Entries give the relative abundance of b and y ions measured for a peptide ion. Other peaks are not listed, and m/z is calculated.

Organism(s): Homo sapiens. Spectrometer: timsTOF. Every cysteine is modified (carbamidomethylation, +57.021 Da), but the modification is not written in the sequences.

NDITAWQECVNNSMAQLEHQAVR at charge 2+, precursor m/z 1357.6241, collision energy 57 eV
515.2460[999] <b5>|701.3253[308] <b6>|739.3846[239] <y6>|958.4265[496] <b8>|1051.5643[239] <y9>|1217.5255[251] <b10>

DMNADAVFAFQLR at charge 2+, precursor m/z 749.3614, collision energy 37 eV
361.1176[365] <b3>|416.2616[343] <y3>|563.3300[999] <y4>|618.2188[335] <b6>|781.4355[759] <y6>|880.5040[715] <y7>|951.5411[146] <y8>|1066.5680[569] <y9>
1137.6051[233] <y10>|1251.6481[262] <y11>

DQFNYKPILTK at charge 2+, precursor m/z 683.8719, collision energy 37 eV
248.1605[294] <y2>|361.2445[411] <y3>|391.1612[536] <b3>|505.2041[548] <b4>|571.3813[999] <y5>|668.2675[679] <b5>|699.4763[424] <y6>|862.5397[659] <y7>
893.4152[633] <b7>|976.5826[268] <y8>|1006.4993[209] <b8>|1119.5834[85] <b9>|1123.6510[189] <y9>

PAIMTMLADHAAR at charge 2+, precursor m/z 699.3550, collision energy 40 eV
246.1561[247] <y2>|282.1812[210] <b3>|317.1932[238] <y3>|413.2217[156] <b4>|454.2521[999] <y4>|514.2694[189] <b5>|569.2791[247] <y5>|640.3162[382] <y6>
645.3099[263] <b6>|753.4002[604] <y7>|884.4407[390] <y8>|985.4884[535] <y9>|1116.5288[247] <y10>|1229.6129[197] <y11>

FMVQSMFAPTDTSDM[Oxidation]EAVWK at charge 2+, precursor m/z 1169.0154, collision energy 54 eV
432.2605[559] <y3>|506.2432[496] <b4>|593.2752[588] <b5>|779.3756[369] <y6>|871.3841[333] <b7>|942.4212[319] <b8>|981.4346[999] <y8>|1039.4740[978] <b9>
1395.6096[326] <y12>

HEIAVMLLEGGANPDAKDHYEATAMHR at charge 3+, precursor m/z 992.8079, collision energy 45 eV
267.1088[999] <b2>|312.1779[960] <y2>|380.1928[223] <b3>|451.2299[415] <b4>|550.2984[469] <b5>|575.7999[461] <b11^2+>|615.3032[522] <y5>|679.8171[661] <y11^2+>
681.3389[453] <b6>|715.3357[561] <y12^2+>|794.4229[676] <b7>|878.3970[538] <y15^2+>|907.5070[615] <b8>|970.9370[538] <y18^2+>|978.4462[361] <y8>|1035.4584[515] <y19^2+>
1093.5710[522] <b10>|1115.5051[638] <y9>|1221.6296[315] <b12>|1299.1154[353] <y24^2+>

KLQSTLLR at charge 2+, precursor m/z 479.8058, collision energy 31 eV
370.2449[273] <b3>|401.2871[410] <y3>|457.2769[168] <b4>|502.3347[322] <y4>|589.3668[260] <y5>|717.4254[999] <y6>|830.5094[340] <y7>